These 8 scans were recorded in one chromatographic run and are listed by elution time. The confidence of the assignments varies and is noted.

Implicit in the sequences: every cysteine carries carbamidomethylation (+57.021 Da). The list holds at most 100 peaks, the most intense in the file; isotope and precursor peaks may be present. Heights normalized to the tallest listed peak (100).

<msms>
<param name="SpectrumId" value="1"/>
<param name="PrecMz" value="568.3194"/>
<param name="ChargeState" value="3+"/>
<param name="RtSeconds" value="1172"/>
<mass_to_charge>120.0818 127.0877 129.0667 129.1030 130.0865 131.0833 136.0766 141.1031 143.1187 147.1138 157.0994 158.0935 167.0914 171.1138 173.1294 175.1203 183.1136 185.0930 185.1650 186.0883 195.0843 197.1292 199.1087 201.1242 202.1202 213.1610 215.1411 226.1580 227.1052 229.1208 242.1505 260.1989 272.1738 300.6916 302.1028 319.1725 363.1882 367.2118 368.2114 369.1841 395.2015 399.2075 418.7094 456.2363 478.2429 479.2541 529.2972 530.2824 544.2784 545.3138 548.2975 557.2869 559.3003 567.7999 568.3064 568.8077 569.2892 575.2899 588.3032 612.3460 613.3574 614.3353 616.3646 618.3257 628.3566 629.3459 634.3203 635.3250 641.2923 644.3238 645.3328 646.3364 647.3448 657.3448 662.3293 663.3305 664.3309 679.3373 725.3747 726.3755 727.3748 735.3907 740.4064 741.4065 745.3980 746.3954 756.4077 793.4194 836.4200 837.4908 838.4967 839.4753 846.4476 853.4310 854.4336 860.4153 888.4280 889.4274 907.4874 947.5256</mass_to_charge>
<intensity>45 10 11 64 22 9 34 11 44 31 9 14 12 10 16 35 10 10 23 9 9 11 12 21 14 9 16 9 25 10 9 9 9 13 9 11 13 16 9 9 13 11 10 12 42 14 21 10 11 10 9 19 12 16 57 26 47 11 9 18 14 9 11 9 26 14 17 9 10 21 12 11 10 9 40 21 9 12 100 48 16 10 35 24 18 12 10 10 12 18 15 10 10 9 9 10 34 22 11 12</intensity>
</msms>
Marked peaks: y1 at 147.11, y2 at 260.20, y5 at 616.36, y6 at 745.40, y7 at 846.45, b2 at 157.10, b5 at 529.30, b6 at 628.36, b10++ at 544.28, y1-NH3 at 130.09, y11-H2O++ at 629.35, y14-H2O++ at 793.42, b3-H2O++ at 141.10, b8-H2O at 839.48, a2 at 129.10, y6 isotope at 746.40
Best candidate: VGK[+14.0157]ETVQTTEDQILK - uncertain; else VGKE[+14.0157]TVQTTEDQILK - outside chance
Protein match: Vinculin (VCL, P18206)

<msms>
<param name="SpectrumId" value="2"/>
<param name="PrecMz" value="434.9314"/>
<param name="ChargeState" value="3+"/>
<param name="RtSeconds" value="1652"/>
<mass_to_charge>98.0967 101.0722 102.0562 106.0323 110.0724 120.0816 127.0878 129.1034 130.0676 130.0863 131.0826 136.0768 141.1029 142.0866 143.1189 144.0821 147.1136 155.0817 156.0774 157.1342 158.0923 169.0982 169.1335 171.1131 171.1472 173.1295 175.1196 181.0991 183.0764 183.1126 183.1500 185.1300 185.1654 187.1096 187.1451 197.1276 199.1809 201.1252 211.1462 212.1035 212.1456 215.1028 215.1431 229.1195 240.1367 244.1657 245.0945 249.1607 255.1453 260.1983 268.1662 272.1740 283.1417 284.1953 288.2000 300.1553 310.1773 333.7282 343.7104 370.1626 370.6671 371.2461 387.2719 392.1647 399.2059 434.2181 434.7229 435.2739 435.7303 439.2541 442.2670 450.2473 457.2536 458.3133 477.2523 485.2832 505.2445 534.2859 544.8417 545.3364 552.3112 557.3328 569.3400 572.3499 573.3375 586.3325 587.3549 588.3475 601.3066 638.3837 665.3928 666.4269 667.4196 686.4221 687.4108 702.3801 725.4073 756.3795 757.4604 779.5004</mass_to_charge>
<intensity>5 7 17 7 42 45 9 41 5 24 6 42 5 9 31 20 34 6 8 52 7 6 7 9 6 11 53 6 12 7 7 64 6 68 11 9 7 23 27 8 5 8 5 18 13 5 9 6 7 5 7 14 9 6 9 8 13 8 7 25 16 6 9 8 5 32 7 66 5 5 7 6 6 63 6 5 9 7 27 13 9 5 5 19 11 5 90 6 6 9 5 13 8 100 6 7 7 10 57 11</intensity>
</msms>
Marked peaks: none made
Best candidate: unknown

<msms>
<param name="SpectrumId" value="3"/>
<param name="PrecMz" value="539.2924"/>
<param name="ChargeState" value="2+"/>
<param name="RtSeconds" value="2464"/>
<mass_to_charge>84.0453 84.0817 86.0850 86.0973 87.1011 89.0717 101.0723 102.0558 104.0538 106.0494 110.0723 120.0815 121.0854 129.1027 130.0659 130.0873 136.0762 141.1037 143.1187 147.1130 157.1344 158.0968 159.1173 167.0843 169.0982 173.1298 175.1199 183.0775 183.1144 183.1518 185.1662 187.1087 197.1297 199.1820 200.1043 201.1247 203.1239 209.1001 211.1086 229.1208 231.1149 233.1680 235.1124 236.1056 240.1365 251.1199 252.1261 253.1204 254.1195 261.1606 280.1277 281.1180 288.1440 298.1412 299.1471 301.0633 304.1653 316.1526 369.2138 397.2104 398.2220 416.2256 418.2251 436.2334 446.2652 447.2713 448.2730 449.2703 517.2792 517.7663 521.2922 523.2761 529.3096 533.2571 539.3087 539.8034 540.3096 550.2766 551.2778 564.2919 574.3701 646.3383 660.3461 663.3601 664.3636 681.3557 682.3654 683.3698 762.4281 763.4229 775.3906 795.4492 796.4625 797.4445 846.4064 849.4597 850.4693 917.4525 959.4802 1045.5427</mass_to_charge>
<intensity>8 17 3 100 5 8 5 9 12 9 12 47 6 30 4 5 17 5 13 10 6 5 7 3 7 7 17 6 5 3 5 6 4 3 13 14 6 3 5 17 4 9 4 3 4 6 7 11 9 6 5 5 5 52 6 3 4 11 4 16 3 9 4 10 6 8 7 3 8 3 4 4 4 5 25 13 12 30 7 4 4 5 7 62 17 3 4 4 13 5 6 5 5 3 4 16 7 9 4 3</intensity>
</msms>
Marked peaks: y1 at 175.12, y4 at 436.23, y5 at 550.28, y6 at 663.36, y7 at 762.43, y8 at 849.46, b2 at 229.12, b3 at 316.15, y4-H2O at 418.23, y6-NH3 at 646.34, y8-H2O++ at 416.23, b2-H2O at 211.11, b3-H2O at 298.14, b4-H2O at 397.21, b7-H2O at 681.36, a1 at 102.06, a2 at 201.12, int(VS-H2O) at 169.10, int(VS) at 187.11, imm(L/I) at 86.10, imm(F) at 120.08, imm(L/I) isotope at 87.10, imm(F) isotope at 121.09, b3-H2O isotope at 299.15, y5 isotope at 551.28, y6 isotope at 664.36, y8 isotope at 850.47
Best candidate: [+27.9949]-TVSVLNGGFR - probable
Molecular formula: C47H76N14O15
Share of listed intensity explained: 50%
Protein match: Thiosulfate sulfurtransferase (TST, Q16762)

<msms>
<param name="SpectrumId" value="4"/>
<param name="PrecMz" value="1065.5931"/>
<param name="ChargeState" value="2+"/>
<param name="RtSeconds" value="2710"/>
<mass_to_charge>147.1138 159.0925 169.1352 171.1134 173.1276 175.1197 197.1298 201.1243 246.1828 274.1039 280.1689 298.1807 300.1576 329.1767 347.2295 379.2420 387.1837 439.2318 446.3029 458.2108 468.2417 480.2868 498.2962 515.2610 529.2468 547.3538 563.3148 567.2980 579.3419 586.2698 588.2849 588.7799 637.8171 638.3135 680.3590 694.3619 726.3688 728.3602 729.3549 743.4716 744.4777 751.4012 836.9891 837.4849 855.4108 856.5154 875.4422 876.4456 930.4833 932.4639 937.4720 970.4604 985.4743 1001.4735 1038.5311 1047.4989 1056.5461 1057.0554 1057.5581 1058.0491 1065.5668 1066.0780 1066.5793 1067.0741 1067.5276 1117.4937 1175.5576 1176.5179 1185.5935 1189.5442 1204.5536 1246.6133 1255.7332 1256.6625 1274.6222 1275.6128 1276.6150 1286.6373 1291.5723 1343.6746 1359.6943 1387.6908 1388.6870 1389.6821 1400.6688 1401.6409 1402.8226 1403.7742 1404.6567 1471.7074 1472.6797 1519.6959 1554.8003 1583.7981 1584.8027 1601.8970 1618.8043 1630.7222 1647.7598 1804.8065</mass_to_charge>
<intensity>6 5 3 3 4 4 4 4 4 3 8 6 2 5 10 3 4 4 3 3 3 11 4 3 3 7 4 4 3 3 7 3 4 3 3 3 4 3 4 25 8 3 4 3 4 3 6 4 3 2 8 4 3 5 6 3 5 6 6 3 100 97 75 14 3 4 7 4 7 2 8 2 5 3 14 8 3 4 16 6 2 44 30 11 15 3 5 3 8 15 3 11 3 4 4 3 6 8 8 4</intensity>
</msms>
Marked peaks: y1 at 147.11, y2 at 246.18, y3 at 347.23, y4 at 446.30, y5 at 547.35, y7 at 743.47, y12 at 1255.73, y13 at 1402.82, y15 at 1601.90, y16++ at 836.99, b4 at 458.21, b5 at 529.25, b6 at 586.27, b7 at 728.36, b8 at 875.44, b9 at 932.46, b11 at 1175.56, b11++ at 588.28, b12 at 1274.62, b12++ at 637.82, b13 at 1387.69, b13++ at 694.36, b15 at 1583.80, int(PVT-H2O) at 280.17, int(PVT) at 298.18, int(PVTVT) at 498.30, imm(W) at 159.09, b12++ isotope at 638.31, y7 isotope at 744.48, y16++ isotope at 837.48, b8 isotope at 876.45, b13 isotope at 1388.69, b13 2nd isotope at 1389.68, b15 isotope at 1584.80
Best candidate: AAWEAGK[+14.0157]FGNEVIPVTVTVK - probable
Molecular formula: C99H156N24O28
Share of listed intensity explained: 31%
Protein match: Acetyl-CoA acetyltransferase, mitochondrial (ACAT1, P24752)

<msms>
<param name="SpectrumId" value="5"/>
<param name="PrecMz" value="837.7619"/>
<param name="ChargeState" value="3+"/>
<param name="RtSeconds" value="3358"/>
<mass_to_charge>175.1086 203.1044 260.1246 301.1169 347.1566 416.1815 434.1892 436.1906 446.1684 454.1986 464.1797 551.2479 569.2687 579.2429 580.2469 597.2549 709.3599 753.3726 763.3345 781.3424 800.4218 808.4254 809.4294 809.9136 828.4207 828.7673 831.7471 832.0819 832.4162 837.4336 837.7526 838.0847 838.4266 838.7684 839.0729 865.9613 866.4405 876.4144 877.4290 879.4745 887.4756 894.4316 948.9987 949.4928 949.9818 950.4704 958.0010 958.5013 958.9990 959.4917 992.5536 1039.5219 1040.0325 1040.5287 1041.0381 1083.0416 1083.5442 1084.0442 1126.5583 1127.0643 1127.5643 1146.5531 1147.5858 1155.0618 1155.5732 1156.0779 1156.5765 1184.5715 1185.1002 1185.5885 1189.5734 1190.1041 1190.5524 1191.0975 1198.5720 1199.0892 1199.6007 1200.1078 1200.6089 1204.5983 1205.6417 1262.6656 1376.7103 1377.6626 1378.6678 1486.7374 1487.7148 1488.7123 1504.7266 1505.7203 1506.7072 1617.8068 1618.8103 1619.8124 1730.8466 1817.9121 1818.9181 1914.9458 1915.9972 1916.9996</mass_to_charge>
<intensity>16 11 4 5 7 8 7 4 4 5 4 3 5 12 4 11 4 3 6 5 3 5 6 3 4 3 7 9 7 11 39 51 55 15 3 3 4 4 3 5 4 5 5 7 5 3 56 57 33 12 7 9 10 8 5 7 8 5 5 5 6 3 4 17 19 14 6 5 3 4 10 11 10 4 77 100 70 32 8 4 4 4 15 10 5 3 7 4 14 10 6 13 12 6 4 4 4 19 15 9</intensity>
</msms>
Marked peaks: none made
Best candidate: none found

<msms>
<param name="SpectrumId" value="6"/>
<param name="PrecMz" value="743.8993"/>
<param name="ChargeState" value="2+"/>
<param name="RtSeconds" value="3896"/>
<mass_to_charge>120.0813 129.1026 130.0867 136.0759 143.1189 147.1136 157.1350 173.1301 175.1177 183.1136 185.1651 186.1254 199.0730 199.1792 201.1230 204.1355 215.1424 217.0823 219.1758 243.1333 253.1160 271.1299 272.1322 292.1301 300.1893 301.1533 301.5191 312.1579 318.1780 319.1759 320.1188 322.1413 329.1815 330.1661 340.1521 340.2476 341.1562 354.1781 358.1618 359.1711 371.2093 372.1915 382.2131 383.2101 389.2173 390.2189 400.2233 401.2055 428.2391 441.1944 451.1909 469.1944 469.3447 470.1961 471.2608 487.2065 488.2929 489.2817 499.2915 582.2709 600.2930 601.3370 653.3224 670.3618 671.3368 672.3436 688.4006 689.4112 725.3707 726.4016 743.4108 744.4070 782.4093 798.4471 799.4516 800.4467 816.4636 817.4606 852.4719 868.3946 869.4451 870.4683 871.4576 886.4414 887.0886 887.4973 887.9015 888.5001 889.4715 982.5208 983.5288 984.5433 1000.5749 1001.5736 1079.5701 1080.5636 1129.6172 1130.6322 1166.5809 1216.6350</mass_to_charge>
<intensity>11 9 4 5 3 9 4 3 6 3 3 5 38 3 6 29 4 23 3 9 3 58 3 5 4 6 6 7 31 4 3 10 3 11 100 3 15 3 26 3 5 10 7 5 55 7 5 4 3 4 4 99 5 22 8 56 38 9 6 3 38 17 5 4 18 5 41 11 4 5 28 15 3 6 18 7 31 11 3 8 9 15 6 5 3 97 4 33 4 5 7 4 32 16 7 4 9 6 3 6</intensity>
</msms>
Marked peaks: y1 at 147.11, y2 at 204.14, y3 at 318.18, y4 at 389.22, y5 at 488.29, y7 at 688.40, y8 at 816.46, y9 at 887.50, y10 at 1000.57, y11 at 1129.62, b2 at 271.13, b3 at 358.16, b4 at 487.21, b5 at 600.29, b6 at 671.34, y1-H2O at 129.10, y1-NH3 at 130.09, y2-H2O at 186.13, y3-NH3 at 301.15, y4-NH3 at 372.19, y5-NH3 at 471.26, y8-H2O at 798.45, y8-NH3++ at 400.22, y9-NH3 at 870.47, b2-H2O at 253.12, b3-H2O at 340.15, b4-H2O at 469.19, b5-H2O at 582.27, b6-H2O at 653.32, b8-H2O at 868.39, a2 at 243.13, a3 at 330.17, int(LS-CO) at 173.13, int(LS-H2O) at 183.11, int(SE-H2O) at 199.07, int(LS) at 201.12, int(SE) at 217.08, int(QSI) at 329.18, int(SEIA) at 401.21, b2 isotope at 272.13, b3-H2O isotope at 341.16, y4 isotope at 390.22, b4-H2O isotope at 470.20, b6 isotope at 672.34, y8 isotope at 817.46, y9 isotope at 888.50, y10 isotope at 1001.57
Best candidate: [+27.9949]-ELSEIAQSIVANGK - probable
Molecular formula: C63H107N17O24
Share of listed intensity explained: 77%
Protein match: Fructose-bisphosphate aldolase B (ALDOB, P05062)

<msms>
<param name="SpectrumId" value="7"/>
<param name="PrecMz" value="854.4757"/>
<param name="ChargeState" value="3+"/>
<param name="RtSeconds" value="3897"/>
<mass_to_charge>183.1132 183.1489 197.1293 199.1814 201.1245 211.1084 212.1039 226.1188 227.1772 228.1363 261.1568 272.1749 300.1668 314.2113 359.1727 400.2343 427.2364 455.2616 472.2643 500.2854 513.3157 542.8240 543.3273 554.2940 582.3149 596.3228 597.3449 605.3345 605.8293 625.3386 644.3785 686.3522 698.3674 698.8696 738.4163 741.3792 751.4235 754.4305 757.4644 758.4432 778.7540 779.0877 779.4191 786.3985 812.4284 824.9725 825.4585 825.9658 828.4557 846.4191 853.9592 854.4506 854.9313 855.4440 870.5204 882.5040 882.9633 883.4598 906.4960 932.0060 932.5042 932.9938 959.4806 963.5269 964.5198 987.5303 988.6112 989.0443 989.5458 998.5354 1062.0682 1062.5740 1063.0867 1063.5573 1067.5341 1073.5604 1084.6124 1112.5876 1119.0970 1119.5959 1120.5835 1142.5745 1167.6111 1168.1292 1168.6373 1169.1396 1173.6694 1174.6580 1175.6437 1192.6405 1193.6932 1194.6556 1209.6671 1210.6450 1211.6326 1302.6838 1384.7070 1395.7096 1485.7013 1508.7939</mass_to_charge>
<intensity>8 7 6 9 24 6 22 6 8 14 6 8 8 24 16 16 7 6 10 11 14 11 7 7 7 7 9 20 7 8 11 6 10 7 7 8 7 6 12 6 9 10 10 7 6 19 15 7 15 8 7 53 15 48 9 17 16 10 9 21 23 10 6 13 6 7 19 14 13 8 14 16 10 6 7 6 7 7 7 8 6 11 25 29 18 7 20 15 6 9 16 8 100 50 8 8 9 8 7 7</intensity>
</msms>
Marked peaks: y4 at 554.29, y5 at 625.34, y6 at 738.42, y8 at 906.50, y9 at 963.53, y11 at 1173.67, y12 at 1302.68, y14++ at 751.42, y15++ at 824.97, y17++ at 932.01, y19++ at 1062.07, y20++ at 1119.10, y21++ at 1167.61, y21+++ at 778.75, b2 at 228.14, b15++ at 828.46, b2-NH3 at 211.11, b12-NH3++ at 686.35, y21+++ isotope at 779.09, y21+++ 2nd isotope at 779.42, y17++ isotope at 932.50, y19++ isotope at 1062.57, y20++ isotope at 1119.60
Best candidate: LNPNFLVDFGK[+14.0157]EPLGPALAHELR - favoured; else LNPNFLVDFGKE[+14.0157]PLGPALAHELR - outside chance
Protein match: Methanethiol oxidase (SELENBP1, Q13228)

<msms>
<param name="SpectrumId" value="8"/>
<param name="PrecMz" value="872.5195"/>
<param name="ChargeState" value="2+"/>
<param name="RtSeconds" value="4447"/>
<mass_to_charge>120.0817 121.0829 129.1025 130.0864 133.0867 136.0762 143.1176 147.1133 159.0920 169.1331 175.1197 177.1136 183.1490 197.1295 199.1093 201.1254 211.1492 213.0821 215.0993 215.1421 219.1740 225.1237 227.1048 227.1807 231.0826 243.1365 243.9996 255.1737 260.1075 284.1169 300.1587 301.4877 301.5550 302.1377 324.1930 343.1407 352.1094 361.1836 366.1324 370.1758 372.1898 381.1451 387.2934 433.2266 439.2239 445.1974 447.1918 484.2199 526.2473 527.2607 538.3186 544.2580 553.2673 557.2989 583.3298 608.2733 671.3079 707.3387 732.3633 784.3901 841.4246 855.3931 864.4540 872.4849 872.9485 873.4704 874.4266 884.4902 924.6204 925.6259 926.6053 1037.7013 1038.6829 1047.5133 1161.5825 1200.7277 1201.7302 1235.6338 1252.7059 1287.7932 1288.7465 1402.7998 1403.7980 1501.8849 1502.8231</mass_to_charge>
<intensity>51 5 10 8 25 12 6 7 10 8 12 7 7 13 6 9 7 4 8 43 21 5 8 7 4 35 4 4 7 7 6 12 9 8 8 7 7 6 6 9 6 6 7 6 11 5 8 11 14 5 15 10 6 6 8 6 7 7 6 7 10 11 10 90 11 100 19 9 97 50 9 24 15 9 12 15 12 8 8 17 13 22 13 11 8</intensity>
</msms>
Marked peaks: none made
Best candidate: unassigned

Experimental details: The sample originates from Homo sapiens. Proteolysis was carried out with trypsin. MS2 spectra: HCD, acquired on Q Exactive HF.